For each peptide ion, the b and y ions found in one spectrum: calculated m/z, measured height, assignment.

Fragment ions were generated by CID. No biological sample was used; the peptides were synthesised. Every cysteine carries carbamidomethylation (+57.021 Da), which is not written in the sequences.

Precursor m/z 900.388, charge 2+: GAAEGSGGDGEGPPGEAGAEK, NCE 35
276.155 2 y2
347.193 4 y3
404.214 17 y4
475.251 24 y5
587.242 8 b8
604.294 2 y6
661.315 16 y7
664.292 2 y15(2+)
702.269 15 b9
736.318 27 y17(2+)
758.368 15 y8
759.290 5 b10
800.840 37 y18(2+)
836.358 20 y19(2+)
855.421 94 y9
871.877 1 y20(2+)
888.333 45 b11
912.442 100 y10
945.354 14 b12
1041.485 9 y11
1042.407 6 b13
1098.506 56 y12
1139.460 7 b14
1196.481 2 b15
1213.533 20 y13
1270.555 22 y14
1325.524 13 b16
1327.576 31 y15
1396.561 9 b17
1414.608 12 y16
1453.583 6 b18
1471.630 9 y17
1524.620 9 b19
1653.662 17 b20

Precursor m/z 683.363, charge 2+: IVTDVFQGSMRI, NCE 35
213.160 4 b2
288.203 7 y2
314.207 3 b3
419.243 6 y3
429.234 10 b4
469.250 1 y8(2+)
506.276 6 y4
526.763 2 y9(2+)
528.303 17 b5
563.297 31 y5
577.287 12 y10(2+)
617.816 100 b11(2+)
626.821 15 y11(2+)
675.371 6 b6
691.356 10 y6
803.430 12 b7
838.424 33 y7
860.451 3 b8
937.492 6 y8
947.483 2 b9
1052.519 5 y9
1078.524 4 b10
1153.567 22 y10
1234.625 3 b11

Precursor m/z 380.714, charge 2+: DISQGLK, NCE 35
147.113 2 y1
229.118 31 b2
266.658 1 y5(2+)
316.150 2 b3
317.218 2 y3
445.277 2 y4
532.309 100 y5
614.314 3 b6

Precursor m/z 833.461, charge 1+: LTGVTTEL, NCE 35
261.145 2 y2
362.192 4 y3
371.229 8 b4
463.240 24 y4
472.277 17 b5
562.308 4 y5
573.324 23 b6
619.330 11 y6
702.367 100 b7
720.377 6 y7

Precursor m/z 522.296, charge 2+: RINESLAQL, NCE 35
260.160 14 y2
270.192 1 b2
331.198 10 y3
357.201 7 b6(2+)
384.235 8 b3
392.719 52 b7(2+)
444.282 5 y4
456.749 68 b8(2+)
513.278 100 b4
531.314 7 y5
600.310 7 b5
660.356 1 y6
713.394 47 b6
774.399 1 y7
784.431 33 b7
912.490 18 b8

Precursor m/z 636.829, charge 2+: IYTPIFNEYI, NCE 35
277.155 6 b2
295.165 22 y2
378.202 47 b3
424.208 19 y3
538.251 59 y4
588.339 100 b5
685.319 66 y5
735.408 62 b6
849.451 19 b7
895.456 72 y7
978.493 34 b8
996.504 6 y8
1141.556 44 b9

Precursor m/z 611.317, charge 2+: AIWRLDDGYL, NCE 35
185.128 1 b2
295.165 4 y2
352.187 4 y3
435.727 1 b7(2+)
464.238 2 b8(2+)
467.214 4 y4
519.256 13 y8(2+)
527.309 7 b4
545.769 100 b9(2+)
575.798 6 y9(2+)
582.241 23 y5
640.393 8 b5
695.325 5 y6
755.420 14 b6
851.426 6 y7
870.447 13 b7
927.468 16 b8
1037.505 18 y8
1090.532 45 b9

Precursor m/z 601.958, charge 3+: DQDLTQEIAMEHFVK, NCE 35
244.093 7 b2
330.179 2 y5(2+)
359.120 4 b3
431.218 1 y7(2+)
472.204 2 b4
487.760 2 y8(2+)
552.281 3 y9(2+)
616.311 4 y10(2+)
666.834 21 y11(2+)
723.376 18 y12(2+)
780.890 100 y13(2+)
790.392 1 y6
830.353 1 b7
861.429 2 y7

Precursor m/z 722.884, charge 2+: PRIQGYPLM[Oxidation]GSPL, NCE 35
229.155 34 y2
254.161 2 b2
316.187 3 y3
358.198 6 b6(2+)
367.245 3 b3
373.208 3 y4
406.724 1 b7(2+)
463.266 4 b8(2+)
495.304 21 b4
520.244 7 y5
536.784 9 b9(2+)
552.325 23 b5
565.295 9 b10(2+)
608.811 42 b11(2+)
633.328 6 y6
657.337 51 b12(2+)
674.358 3 y12(2+)
715.389 74 b6
730.380 24 y7
812.441 3 b7
893.444 7 y8
925.525 21 b8
950.465 8 y9
1072.561 24 b9
1078.524 4 y10
1129.582 11 b10
1191.608 3 y11
1216.614 100 b11

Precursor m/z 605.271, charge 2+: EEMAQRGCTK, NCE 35
248.160 8 y2
259.092 10 b2
390.133 2 b3
401.679 6 b7(2+)
410.708 18 y7(2+)
461.170 4 b4
465.213 22 y4
476.229 100 y8(2+)
481.695 24 b8(2+)
532.218 28 b9(2+)
540.750 94 y9(2+)
621.314 12 y5
745.330 24 b6
749.372 22 y6
820.409 24 y7
951.450 18 y8
1063.430 18 b9
1080.492 4 y9

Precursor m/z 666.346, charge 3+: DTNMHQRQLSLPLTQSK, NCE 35
232.129 1 y4(2+)
234.145 8 y2
300.116 1 b5(2+)
331.125 8 b3
337.198 17 y6(2+)
362.203 6 y3
364.145 1 b6(2+)
393.740 4 y7(2+)
437.256 3 y8(2+)
442.196 8 b7(2+)
462.165 6 b4
463.251 14 y4
493.798 1 y9(2+)
506.225 58 b8(2+)
557.827 3 y10(2+)
562.767 93 b9(2+)
576.335 15 y5
599.224 20 b5
606.283 69 b10(2+)
635.878 34 y11(2+)
673.388 100 y6
699.907 59 y12(2+)
711.351 10 b12(2+)
727.283 15 b6
767.893 61 b13(2+)
786.472 23 y7
818.417 8 b14(2+)
833.956 30 y14(2+)
873.504 86 y8
882.446 13 b15(2+)
883.384 7 b7
890.978 30 y15(2+)
925.963 15 b16(2+)
986.588 11 y9
1011.443 3 b8
1114.647 6 y10
1124.527 4 b9
1324.643 15 b11

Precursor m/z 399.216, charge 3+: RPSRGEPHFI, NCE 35
132.102 1 y1
279.170 8 y2
321.666 2 y5(2+)
341.193 1 b3
342.183 17 b6(2+)
350.177 2 y6(2+)
390.709 5 b7(2+)
459.239 100 b8(2+)
513.282 3 y4
532.773 10 b9(2+)